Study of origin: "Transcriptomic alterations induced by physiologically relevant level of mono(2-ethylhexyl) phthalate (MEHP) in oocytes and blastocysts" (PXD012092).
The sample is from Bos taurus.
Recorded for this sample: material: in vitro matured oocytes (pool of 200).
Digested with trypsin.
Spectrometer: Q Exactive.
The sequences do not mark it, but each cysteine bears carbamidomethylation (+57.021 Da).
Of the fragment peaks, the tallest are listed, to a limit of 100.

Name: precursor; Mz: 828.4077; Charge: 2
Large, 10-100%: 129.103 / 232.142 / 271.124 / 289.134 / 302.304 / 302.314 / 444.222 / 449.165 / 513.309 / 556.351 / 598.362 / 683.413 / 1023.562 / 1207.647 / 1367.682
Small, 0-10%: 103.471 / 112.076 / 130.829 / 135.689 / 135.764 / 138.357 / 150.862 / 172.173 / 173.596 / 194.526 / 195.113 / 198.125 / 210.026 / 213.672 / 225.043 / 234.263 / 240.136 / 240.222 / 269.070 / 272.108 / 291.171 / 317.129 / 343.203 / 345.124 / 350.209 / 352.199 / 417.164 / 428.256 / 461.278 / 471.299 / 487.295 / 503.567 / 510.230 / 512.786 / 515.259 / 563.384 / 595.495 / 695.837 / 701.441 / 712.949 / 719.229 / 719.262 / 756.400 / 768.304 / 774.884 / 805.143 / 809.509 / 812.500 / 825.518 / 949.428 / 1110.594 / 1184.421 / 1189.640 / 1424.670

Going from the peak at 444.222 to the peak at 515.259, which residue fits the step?
A difference of 71.037 is observed; it matches alanine (A), residue mass 71.037.

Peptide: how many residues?
It contains 15 residues.

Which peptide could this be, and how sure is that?
CKCPSPGLQLAPDGR
Certainty: high
Lower-ranked matches: none close

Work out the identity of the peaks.
232.142 is y2; 444.222 is y4; 515.259 is y5; 756.400 is y7; 1023.562 is y10; 1110.594 is y11; 1207.647 is y12; 1367.682 is y13; 289.134 is b2; 449.165 is b3; 1424.670 is b13; 1189.640 is y12-H2O; 271.124 is b2-H2O; 272.108 is b2-NH3; 345.124 is int CPS

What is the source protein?
Nephronectin (NPNT, A0AAA9SAW4), residues 168 to 182.

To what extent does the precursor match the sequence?
Theory gives m/z 828.4032; the error is then +5.4 ppm.

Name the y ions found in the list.
y2, y4, y5, y7, y10, y11, y12 and y13.